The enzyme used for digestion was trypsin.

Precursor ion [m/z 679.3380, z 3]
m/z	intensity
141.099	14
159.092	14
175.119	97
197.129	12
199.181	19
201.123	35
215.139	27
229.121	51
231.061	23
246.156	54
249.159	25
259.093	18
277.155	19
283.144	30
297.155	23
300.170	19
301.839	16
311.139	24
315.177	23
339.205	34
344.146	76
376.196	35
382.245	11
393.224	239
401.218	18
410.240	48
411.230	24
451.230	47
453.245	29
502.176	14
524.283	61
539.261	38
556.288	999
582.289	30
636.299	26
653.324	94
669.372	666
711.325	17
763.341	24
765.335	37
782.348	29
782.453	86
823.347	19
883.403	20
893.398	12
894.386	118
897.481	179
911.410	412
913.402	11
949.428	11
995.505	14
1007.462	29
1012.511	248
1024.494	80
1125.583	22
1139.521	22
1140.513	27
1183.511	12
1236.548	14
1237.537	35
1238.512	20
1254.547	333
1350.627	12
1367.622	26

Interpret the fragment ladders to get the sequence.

The precursor, m/z 679.3380 with charge state 3+, has neutral mass 2034.992 Da.

y series, C-terminal residue first, counted from water plus a proton (19.018):
y1 175.119: +156.101 = R
y2 246.156: +71.037 = A
y3 393.224: +147.068 = F
y4 556.288: +163.064 = Y
y5 669.372: +113.084 = L/I
y6 782.453: +113.081 = L/I
y7 897.481: +115.028 = D
y8 1012.511: +115.030 = D
y9 1125.583: +113.072 = L/I
Spacing between the final y ion and MH+: 910.42 = a gap, left open

The b series is read from the N-terminus and starts from a proton (1.007):
b ion 297.155: +296.148 = a gap, left open
b ion 410.240: +113.085 = L/I
b ion 524.283: +114.043 = N
b ion 653.324: +129.041 = E
b ion 911.410: +258.086 = perhaps E + E
b ion 1024.494: +113.084 = L/I
b ion 1139.521: +115.027 = D
b ion 1254.547: +115.026 = D
b ion 1367.622: +113.075 = L/I

The steps fix [296.148]LNE[258.086]LDDLLYFAR, where a mass stands for residues that they leave open. I and L are not distinguished.

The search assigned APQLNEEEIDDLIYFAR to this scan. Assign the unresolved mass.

The gap of 296.148 is APQ, calculated 296.148.
The gap of 258.086 is EE, calculated 258.085.
Calculated mass 2034.990 Da; observed 2034.992 Da.

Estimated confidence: 0.99
Peak labels:
175.119	y1
231.061	internal DD
246.156	y2
249.159	internal IY-CO
259.093	internal EE
277.155	internal IY
283.144	internal YF-CO
297.155	b3
311.139	internal YF
339.205	internal PQL
344.146	internal IDD
376.196	y3-NH3
382.245	a4
393.224	y3
410.240	b4
453.245	internal PQLN
502.176	internal NEEE
524.283	b5
539.261	y4-NH3
556.288	y4
582.289	internal PQLNE
636.299	b6-NH3
653.324	b6
669.372	y5
711.325	internal PQLNEE
765.335	b7-NH3
782.453	y6
893.398	b8-H2O
894.386	b8-NH3
897.481	y7
911.410	b8
1007.462	b9-NH3
1012.511	y8
1024.494	b9
1125.583	y9
1139.521	b10
1236.548	b11-H2O
1254.547	b11
1367.622	b12